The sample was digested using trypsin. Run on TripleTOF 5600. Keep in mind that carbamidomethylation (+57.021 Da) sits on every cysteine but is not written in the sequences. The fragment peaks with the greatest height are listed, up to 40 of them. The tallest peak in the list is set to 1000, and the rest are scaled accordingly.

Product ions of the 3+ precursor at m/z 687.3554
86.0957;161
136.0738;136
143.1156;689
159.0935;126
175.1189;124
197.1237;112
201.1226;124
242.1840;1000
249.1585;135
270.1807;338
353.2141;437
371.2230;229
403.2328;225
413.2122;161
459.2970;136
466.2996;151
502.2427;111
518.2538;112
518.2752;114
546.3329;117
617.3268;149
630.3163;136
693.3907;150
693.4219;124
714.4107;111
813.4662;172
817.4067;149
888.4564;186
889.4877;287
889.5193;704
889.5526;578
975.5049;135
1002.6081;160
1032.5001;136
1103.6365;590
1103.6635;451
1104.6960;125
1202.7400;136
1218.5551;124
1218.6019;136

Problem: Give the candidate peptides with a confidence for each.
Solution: YLLGVQPAWGSAEAVDIDR
How sure: almost certain

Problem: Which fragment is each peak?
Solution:
| m/z | ion |
|---|---|
| 86.0957 | imm(L/I) |
| 136.0738 | imm(Y) |
| 159.0935 | imm(W) |
| 175.1189 | y1 |
| 249.1585 | a2 |
| 403.2328 | y3 |
| 518.2538 | y4 |
| 546.3329 | b5 |
| 617.3268 | y5 |
| 817.4067 | y7 |
| 888.4564 | y8 |
| 1032.5001 | y10 |
| 1218.5551 | y11 |